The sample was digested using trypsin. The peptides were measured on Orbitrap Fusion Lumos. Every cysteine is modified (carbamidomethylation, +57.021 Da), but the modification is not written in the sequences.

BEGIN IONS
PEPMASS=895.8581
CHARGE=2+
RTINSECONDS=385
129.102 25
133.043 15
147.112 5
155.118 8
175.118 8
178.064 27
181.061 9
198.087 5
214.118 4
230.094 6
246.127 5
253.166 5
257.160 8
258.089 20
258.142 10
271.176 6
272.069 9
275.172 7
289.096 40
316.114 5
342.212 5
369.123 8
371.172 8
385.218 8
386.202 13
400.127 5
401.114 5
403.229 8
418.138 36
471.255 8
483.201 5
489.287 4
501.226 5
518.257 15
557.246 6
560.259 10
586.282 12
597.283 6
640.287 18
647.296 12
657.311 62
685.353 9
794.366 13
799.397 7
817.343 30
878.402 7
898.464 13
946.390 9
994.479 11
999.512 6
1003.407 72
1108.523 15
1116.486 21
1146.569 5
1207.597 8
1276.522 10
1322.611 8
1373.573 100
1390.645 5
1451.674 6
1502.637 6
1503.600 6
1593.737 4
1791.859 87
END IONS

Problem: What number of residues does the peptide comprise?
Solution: A total of 14 residues.

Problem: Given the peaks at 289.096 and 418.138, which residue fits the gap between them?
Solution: Measured gap 129.042 versus residue mass 129.043: a match to glutamate (E).

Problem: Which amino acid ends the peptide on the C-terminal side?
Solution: R, arginine.

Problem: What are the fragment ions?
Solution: y1 = 175.118 | y4 = 560.259 | y5 = 657.311 | y6 = 817.343 | y7 = 946.390 | y8 = 1003.407 | y9 = 1116.486 | y10 = 1276.522 | y11 = 1373.573 | b2 = 289.096 | b3 = 418.138 | y5-NH3 = 640.287 | b2-NH3 = 272.069 | b3-H2O = 400.127 | b3-NH3 = 401.114 | a1 = 133.043 | int PC-CO = 230.094 | int PC = 258.089 | int PCI = 371.172 | int PPCQ = 483.201

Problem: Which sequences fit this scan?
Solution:
1. CQEPCIGECPPCQR 99%